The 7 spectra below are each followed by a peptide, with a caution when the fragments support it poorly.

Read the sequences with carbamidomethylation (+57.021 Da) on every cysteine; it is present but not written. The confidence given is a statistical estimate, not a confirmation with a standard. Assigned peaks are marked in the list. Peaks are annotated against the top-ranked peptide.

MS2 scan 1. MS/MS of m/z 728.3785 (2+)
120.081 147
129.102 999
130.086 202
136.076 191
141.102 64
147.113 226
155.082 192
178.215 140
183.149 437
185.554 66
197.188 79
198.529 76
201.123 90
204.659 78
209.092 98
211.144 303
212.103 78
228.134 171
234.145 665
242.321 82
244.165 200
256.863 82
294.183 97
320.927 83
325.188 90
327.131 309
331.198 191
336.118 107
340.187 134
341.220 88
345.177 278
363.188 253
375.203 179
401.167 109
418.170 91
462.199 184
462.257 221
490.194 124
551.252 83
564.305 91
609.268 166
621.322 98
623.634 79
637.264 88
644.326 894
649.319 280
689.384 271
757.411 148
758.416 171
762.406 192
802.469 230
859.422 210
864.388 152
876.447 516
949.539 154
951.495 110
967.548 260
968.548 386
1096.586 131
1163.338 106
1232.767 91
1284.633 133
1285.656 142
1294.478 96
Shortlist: none found

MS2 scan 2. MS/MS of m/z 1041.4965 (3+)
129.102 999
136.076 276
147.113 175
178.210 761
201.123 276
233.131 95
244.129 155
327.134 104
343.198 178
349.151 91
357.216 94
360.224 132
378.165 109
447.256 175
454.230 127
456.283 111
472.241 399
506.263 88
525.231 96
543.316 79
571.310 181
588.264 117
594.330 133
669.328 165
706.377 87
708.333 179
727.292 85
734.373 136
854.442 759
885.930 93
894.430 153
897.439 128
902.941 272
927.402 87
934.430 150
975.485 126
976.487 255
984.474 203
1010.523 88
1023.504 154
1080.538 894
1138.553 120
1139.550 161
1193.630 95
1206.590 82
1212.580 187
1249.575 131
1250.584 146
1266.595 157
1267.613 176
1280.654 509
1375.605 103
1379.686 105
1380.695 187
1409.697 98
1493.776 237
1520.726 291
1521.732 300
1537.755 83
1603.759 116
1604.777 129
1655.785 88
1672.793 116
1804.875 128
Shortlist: unknown

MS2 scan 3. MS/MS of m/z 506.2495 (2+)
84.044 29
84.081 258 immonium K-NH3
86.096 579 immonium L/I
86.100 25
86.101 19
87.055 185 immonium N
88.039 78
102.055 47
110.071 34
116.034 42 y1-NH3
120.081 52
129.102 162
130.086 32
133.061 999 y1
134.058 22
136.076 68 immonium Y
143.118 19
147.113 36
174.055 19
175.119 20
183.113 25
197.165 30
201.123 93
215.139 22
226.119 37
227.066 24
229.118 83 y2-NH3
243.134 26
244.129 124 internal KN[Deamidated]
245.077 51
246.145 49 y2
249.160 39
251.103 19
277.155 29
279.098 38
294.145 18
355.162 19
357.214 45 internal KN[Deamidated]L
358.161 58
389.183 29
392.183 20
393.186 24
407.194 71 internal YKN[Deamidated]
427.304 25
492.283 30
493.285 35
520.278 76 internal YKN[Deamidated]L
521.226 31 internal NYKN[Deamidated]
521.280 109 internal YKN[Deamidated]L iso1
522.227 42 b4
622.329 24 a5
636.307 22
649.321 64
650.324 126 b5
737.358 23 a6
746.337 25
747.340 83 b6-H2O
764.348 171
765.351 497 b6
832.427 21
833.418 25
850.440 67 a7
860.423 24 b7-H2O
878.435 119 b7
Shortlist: {"MLNYKN[Deamidated]LN selected as M+1": "85%"}

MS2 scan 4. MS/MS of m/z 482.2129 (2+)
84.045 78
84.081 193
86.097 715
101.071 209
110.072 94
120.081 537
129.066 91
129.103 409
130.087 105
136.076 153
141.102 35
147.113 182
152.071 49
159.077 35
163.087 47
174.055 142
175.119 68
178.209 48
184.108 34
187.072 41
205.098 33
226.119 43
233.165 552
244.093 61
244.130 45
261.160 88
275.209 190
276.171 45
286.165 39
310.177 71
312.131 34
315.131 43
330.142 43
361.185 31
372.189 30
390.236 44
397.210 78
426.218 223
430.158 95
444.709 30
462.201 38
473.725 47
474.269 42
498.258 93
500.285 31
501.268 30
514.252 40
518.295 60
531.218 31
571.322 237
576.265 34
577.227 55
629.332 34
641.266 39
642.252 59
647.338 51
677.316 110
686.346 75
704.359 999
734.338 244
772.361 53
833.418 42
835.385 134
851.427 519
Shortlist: unknown

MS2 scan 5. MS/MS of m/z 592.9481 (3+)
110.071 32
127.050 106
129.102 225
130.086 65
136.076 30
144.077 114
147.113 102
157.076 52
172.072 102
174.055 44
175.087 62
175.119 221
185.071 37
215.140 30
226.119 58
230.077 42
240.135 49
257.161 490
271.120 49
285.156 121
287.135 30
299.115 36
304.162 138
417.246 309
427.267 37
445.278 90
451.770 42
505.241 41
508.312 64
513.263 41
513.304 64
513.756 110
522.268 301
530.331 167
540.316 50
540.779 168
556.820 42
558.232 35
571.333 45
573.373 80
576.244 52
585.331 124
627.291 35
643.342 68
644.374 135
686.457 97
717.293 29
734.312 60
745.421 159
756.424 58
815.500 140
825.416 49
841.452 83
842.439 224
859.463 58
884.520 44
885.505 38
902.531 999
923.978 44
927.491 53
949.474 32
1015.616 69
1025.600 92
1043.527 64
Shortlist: unidentified

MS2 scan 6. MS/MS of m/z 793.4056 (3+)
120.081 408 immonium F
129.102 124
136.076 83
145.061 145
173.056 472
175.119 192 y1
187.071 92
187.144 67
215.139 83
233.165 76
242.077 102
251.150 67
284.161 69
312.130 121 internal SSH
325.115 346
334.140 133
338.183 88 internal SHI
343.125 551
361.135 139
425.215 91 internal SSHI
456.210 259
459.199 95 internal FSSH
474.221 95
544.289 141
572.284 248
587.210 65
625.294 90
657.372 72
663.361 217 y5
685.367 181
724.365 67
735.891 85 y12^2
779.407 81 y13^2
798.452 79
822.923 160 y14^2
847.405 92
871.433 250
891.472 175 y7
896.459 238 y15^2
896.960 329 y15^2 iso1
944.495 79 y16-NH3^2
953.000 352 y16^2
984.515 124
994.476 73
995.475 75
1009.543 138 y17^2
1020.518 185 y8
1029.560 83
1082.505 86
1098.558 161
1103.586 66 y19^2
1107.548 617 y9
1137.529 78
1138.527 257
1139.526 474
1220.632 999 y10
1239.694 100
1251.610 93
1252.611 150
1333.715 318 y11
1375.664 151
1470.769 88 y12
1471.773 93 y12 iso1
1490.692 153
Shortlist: {"[Acetyl]-ESTILFSSHILSEVESICKR selected as M+1": "99%"}

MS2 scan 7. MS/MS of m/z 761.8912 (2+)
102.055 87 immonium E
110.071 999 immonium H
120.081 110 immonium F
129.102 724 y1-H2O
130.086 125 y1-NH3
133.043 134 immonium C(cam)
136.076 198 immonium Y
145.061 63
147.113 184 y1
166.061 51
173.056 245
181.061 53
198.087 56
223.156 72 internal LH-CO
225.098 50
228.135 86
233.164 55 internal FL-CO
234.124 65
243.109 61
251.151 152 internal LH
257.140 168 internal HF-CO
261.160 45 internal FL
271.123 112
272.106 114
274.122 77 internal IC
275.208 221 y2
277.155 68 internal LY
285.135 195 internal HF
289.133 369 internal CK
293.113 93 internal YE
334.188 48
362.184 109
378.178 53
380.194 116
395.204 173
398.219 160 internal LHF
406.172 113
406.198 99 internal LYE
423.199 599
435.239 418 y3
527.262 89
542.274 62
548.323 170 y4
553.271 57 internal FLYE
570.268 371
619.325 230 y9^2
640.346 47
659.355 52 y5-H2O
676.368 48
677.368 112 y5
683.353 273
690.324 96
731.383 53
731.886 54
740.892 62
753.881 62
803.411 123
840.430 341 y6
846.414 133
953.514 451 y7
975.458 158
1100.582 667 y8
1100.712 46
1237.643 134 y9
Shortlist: {"[Acetyl]-ELHFLYEICKK selected as M+1": "99%"}

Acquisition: The biological source of the sample is Borreliella burgdorferi.